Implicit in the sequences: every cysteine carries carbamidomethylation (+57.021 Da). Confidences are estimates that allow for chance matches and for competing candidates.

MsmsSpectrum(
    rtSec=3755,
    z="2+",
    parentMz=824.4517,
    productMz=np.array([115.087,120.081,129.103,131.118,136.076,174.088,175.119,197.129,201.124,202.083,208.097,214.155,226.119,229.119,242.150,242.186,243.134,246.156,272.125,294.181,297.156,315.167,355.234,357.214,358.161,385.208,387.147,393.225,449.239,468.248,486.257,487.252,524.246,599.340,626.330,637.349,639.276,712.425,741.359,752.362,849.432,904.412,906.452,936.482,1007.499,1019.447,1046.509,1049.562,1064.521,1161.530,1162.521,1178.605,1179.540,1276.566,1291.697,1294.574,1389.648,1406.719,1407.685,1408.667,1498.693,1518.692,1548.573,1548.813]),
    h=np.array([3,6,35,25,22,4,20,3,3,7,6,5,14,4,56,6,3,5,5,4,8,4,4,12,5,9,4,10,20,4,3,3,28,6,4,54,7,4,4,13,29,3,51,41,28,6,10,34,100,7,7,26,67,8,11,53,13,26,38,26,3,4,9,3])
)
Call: IKDIEIIALDSFDR, 99%
Chemical formula: C74H122N18O24
Calculated monoisotopic mass: 1646.8879 Da
Mass error: +0.6 ppm
Bond coverage: 9 of 13
Assignments: 120.081 -> immonium F, 175.119 -> y1+, 242.186 -> b2+, 357.214 -> b3+, 358.161 -> internal-DIE, 486.257 -> internal-KDIE, 524.246 -> y4+, 599.340 -> b5+, 637.349 -> y11-H2O++, 639.276 -> y5+, 712.425 -> b6+, 752.362 -> y6+, 936.482 -> y8+, 1049.562 -> y9+, 1178.605 -> y10+, 1291.697 -> y11+, 1406.719 -> y12+
Likely interfering peptide: NSIPQFCVDAVVHAPHGAHPAQCYNYYDYDANFFK/5 at m/z 823.97, with 202.083 -> b2+, 294.181 -> y2+, 315.167 -> b3+, 626.330 -> y5+, 741.359 -> y6+, 1019.447 -> y8+

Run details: Experimental condition: organism: Treponema phagedenis; material: cell pellet. Proteolysis: trypsin. Instrument | Q Exactive.